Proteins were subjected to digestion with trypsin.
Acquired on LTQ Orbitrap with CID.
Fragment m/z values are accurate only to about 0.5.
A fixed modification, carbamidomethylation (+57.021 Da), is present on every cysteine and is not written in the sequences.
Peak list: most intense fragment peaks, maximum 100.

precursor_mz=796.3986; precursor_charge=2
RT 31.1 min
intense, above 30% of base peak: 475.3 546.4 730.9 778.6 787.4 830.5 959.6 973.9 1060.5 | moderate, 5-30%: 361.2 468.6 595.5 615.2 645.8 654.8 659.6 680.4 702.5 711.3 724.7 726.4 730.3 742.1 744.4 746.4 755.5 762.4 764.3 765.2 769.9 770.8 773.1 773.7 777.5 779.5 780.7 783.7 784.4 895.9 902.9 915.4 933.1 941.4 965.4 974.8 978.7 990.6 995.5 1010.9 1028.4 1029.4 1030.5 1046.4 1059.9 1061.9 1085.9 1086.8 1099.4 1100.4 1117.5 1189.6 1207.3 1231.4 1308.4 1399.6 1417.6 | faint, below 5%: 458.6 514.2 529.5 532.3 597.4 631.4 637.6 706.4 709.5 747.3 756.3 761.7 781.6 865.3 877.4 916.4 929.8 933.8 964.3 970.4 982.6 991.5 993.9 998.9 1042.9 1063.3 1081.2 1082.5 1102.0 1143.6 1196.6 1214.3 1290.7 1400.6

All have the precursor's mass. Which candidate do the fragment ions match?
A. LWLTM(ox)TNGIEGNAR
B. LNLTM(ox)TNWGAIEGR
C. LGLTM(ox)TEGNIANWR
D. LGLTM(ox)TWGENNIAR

Chosen: C (LGLTM(ox)TEGNIANWR).

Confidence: 99%
Peak identities:
y2 361.2
y3 475.3
y4 546.4
y5 659.6
y7 830.5
y8 959.6
y9 1060.5
y10 1207.3
y11(2+) 654.8
y12(2+) 711.3
b5 532.3
b7 762.4
b10 1046.4
b11 1117.5
b13 1417.6
y6-H2O 755.5
y10-H2O 1189.6
y11-H2O 1290.7
y13-H2O(2+) 730.9
b5-H2O 514.2
b6-H2O 615.2
b7-H2O 744.4
b9-H2O 915.4
b10-H2O 1028.4
b10-NH3 1029.4
b11-H2O 1099.4
b13-H2O 1399.6
p-H2O(2+) 787.4
b10-NH3 13C 1030.5